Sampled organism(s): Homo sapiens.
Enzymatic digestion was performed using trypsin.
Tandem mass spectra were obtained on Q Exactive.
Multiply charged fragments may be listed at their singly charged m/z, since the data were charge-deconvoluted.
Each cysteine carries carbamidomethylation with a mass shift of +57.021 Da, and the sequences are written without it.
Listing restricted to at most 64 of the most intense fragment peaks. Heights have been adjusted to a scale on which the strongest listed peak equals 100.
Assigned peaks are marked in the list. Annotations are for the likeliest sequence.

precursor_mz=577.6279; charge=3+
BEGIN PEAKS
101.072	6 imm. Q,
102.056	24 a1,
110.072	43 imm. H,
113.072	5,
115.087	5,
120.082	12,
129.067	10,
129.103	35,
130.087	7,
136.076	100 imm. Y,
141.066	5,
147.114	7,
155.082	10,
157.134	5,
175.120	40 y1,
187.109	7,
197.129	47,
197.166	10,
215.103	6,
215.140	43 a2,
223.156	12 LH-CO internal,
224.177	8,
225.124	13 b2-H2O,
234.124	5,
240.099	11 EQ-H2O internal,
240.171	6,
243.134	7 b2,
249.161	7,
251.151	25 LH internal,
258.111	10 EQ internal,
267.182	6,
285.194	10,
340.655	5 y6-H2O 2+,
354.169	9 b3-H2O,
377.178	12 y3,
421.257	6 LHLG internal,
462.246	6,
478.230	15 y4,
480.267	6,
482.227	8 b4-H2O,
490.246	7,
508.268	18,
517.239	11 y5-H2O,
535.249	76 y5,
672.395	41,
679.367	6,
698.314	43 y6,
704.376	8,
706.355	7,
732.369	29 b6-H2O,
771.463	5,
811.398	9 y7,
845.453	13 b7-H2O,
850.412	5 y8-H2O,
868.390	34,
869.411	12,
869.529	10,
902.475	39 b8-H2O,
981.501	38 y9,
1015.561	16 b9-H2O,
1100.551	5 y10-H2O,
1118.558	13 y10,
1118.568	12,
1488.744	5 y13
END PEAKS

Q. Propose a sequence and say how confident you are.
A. ELEQLHLGLYGTSDR (confidence 99%)

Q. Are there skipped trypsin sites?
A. None.